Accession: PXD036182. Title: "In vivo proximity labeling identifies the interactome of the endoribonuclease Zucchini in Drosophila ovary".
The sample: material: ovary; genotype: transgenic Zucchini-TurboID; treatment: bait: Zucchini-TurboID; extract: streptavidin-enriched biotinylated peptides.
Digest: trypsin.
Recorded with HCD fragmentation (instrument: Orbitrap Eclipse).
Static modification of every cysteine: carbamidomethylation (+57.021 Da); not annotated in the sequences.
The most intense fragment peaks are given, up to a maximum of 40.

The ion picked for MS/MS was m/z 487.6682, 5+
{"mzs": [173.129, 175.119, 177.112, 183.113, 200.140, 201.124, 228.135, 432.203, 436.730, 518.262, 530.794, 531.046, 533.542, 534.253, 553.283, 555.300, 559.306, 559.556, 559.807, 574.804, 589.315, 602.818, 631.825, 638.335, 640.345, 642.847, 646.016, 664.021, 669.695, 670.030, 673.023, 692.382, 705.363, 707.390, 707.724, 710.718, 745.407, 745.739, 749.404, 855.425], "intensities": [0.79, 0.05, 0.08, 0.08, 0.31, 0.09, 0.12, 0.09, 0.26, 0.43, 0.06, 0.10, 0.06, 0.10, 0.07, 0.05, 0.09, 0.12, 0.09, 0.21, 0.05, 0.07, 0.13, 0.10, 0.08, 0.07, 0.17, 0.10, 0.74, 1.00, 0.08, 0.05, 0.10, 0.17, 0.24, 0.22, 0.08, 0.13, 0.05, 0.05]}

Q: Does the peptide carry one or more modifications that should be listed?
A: No modifications to list.

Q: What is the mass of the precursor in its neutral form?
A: First m/z − 1.00728, then × 5: 2433.305 Da.

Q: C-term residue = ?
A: Arginine, i.e. R.

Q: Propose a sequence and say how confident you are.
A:
1. SLNLALRKEFNLYANVRPCR - almost certain, 99%

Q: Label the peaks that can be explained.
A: 670.030: y(16)^3 13C | 173.129: a(2) | 669.695: y(16)^3 | 518.262: y(8)^2 | 200.140: internal-LN-CO | 436.730: y(7)^2 | 707.724: y(17)^3 13C | 574.804: y(9)^2 | 646.016: y(15)^3 | 707.390: y(17)^3 | 745.739: y(18)^3 13C | 631.825: y(10)^2 | 228.135: internal-LN | 705.363: y(11)^2 | 201.124: b(2) | 432.203: y(3) | 183.113: b(2)-H2O | 745.407: y(18)^3 | 855.425: y(7)-NH3 | 175.119: y(1)

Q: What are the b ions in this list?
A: b2.

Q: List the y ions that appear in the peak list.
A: y1, y3, y7, y8, y9, y10, y11, y15, y16, y17 and y18.

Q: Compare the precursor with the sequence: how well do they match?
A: Calculated m/z 487.6685 implies an error of -0.7 ppm.

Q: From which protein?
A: Probable isocitrate dehydrogenase [NAD] subunit alpha, mitochondrial (Idh3a, Q9VWH4), residues 125 to 144.